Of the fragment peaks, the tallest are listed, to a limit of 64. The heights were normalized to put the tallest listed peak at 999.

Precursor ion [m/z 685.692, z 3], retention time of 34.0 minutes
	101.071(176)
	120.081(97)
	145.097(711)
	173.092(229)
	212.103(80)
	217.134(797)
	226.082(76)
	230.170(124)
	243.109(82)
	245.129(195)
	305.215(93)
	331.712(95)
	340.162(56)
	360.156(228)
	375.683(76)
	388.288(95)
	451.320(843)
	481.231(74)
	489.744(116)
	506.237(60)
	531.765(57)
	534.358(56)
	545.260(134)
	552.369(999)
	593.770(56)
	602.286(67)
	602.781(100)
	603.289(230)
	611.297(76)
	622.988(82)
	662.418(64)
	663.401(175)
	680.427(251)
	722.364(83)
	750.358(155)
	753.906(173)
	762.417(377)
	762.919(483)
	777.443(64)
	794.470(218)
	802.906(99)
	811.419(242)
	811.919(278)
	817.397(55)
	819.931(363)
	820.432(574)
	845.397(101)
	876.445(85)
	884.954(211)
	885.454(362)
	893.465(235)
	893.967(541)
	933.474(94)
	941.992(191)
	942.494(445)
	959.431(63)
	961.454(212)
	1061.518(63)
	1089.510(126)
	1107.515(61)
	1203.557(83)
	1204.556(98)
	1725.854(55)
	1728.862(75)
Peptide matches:
- TAPFDSRFPNQNQTK[TMTpro] (confidence 0.99)
Modified residues: a TMTpro tag on K15 | Formula: C84[13C]7H140N24[15N]2O28 | Calculated mass: 2054.0506 Da | Intensity explained: 74% | Bond coverage: 8 of 14 | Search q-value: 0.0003 | Precursor neutral mass: 2054.054 Da | Residues whose order the peaks leave open: T1-A2, S6-Q11
Fragment ions:
	101.071(176) (imm Q)
	120.081(97) (imm F)
	145.097(711) (a2)
	173.092(229) (b2)
	212.103(80) (internal PN)
	217.134(797) (internal PF-CO)
	226.082(76) (?)
	230.170(124) (?)
	243.109(82) (internal NQ)
	245.129(195) (internal PF)
	305.215(93) (whole tag)
	331.712(95) (y3-H2O 2+)
	340.162(56) (internal PNQ)
	360.156(228) (internal PFD)
	375.683(76) (?)
	388.288(95) (?)
	451.320(843) (y1)
	481.231(74) (?)
	489.744(116) (?)
	506.237(60) (internal FDSR)
	531.765(57) (?)
	534.358(56) (y2-H2O)
	545.260(134) (?)
	552.369(999) (y2)
	593.770(56) (?)
	602.286(67) (?)
	602.781(100) (?)
	603.289(230) (internal PFDSR)
	611.297(76) (?)
	622.988(82) (?)
	662.418(64) (y3-H2O)
	663.401(175) (y3-NH3)
	680.427(251) (y3)
	722.364(83) (?)
	750.358(155) (internal PFDSRF)
	753.906(173) (y10-NH3 2+)
	762.417(377) (y10 2+)
	762.919(483) (y10 2+ 13C)
	777.443(64) (y4-NH3)
	794.470(218) (y4)
	802.906(99) (?)
	811.419(242) (y11-NH3 2+)
	811.919(278) (y11-NH3 2+ 13C)
	817.397(55) (?)
	819.931(363) (y11 2+)
	820.432(574) (y11 2+ 13C)
	845.397(101) (?)
	876.445(85) (?)
	884.954(211) (y12-NH3 2+)
	885.454(362) (y12-NH3 2+ 13C)
	893.465(235) (y12 2+)
	893.967(541) (?)
	933.474(94) (y13-NH3 2+)
	941.992(191) (y13 2+)
	942.494(445) (?)
	959.431(63) (?)
	961.454(212) (?)
	1061.518(63) (?)
	1089.510(126) (?)
	1107.515(61) (?)
	1203.557(83) (?)
	1204.556(98) (?)
	1725.854(55) (?)
	1728.862(75) (?)

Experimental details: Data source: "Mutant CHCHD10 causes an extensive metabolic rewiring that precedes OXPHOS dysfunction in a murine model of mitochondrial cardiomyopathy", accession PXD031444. The sample is from Mus musculus. Sample details: material: heart. Protease: trypsin. Which instrument and fragmentation? Orbitrap Fusion Lumos and HCD.